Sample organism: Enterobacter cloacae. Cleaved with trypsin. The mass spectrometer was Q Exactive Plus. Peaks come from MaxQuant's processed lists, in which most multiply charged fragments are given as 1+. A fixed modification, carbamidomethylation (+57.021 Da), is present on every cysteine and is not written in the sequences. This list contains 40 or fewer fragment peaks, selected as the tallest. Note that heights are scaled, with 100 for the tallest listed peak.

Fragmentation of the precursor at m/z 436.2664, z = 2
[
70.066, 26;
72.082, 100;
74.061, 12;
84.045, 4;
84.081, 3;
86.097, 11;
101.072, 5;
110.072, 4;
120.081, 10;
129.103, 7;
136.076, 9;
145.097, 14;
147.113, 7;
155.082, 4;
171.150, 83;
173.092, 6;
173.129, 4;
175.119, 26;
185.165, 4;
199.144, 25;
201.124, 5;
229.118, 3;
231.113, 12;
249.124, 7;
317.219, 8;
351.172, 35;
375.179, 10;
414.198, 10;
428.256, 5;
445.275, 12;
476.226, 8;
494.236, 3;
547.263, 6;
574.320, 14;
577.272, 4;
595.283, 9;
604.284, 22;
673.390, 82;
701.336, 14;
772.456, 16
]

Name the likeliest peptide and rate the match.
VVVEQGIK
Certainty: 99%
Other contenders: none

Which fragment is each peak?
- immonium V, 72.082
- immonium E-H2O, 84.045
- immonium K-NH3, 84.081
- immonium L/I, 86.097
- immonium Q, 101.072
- y1-H2O, 129.103
- y1, 147.113
- a2, 171.150
- b2, 199.144
- internal VE-CO, 201.124
- internal VE, 229.118
- y3, 317.219
- internal VEQG, 414.198
- y4-NH3, 428.256
- y4, 445.275
- y5, 574.320
- y6, 673.390
- y7, 772.456

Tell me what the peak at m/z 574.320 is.
That's y5 at m/z 574.320, in other words the last 5 residues (EQGIK), charge 1+.

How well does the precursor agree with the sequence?
With a calculated m/z of 436.2660, the error comes to +0.9 ppm.

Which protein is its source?
D-alanine--D-alanine ligase (ddlA, A0A157DNQ4), residues 218 to 225 (not unique: other genes encoding it, 2).

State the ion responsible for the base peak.
At m/z 72.082: immonium V, corresponding to the immonium ion of valine.